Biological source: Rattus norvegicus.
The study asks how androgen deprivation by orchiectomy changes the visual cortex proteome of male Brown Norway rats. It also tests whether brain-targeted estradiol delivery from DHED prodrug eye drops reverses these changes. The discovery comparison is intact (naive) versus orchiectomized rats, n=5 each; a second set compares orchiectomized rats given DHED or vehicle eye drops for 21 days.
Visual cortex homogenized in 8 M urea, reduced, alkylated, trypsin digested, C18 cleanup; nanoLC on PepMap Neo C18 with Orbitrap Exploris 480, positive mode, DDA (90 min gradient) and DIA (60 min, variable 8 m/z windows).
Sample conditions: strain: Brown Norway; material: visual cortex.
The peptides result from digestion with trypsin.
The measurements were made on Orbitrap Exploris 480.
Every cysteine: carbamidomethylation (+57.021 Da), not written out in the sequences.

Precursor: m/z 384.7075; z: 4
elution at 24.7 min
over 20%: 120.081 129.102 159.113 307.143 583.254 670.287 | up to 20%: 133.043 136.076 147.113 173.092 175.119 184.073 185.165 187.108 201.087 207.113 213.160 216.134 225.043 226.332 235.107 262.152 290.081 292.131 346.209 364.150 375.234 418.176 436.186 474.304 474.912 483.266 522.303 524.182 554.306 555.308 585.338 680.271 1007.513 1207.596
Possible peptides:
#1 ISKAEEEFQKAQK (prob. 90%)
Modified residues: none | Molecular formula: C67H110N18O23 | Error: +1.2 ppm | Bond coverage: 6 of 12 | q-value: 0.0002 | Protein's organism: Rattus norvegicus | Residues the ladder does not order: S2-K3, A4-E5, E6-Q9, A11-Q12
Assignments:
120.081,immonium F
129.102,y1-H2O
147.113,y1
346.209,y3
474.304,y4
474.912,y12+++
585.338,y5-NH3
1007.513,y8
1207.596,y10